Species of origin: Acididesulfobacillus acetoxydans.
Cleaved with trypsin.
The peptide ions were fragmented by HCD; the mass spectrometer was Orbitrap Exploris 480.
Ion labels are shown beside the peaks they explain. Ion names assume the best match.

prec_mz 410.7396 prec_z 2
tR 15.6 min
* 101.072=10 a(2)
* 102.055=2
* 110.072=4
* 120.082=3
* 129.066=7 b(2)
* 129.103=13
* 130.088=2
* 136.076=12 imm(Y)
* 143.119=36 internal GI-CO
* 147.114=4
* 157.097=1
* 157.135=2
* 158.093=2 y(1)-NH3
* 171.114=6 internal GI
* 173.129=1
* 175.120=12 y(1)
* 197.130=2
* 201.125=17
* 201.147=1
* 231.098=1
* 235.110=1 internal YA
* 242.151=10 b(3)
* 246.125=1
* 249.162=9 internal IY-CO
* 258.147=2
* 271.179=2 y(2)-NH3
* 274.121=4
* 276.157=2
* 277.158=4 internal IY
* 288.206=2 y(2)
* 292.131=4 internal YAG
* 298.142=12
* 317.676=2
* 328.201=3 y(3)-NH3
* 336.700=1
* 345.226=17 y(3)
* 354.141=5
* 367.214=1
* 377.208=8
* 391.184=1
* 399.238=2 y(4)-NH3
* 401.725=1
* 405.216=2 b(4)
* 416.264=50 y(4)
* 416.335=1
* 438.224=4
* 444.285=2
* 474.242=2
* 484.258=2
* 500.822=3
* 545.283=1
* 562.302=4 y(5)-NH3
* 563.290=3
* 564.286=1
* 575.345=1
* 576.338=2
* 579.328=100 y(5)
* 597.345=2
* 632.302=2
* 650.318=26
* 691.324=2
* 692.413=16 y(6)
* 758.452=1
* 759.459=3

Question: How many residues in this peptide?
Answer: 8 residues in total.

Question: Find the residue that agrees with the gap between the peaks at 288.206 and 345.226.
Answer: Taking the difference yields 57.020, in agreement with glycine (G), residue mass 57.021.

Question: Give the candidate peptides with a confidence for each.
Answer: GAIYAGIR [very strong, 99%]

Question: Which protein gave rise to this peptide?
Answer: 2Fe-2S ferredoxin-type iron-sulfur binding domain protein (DEACI_1302, A0A8S0WPD4), residues 521 to 528.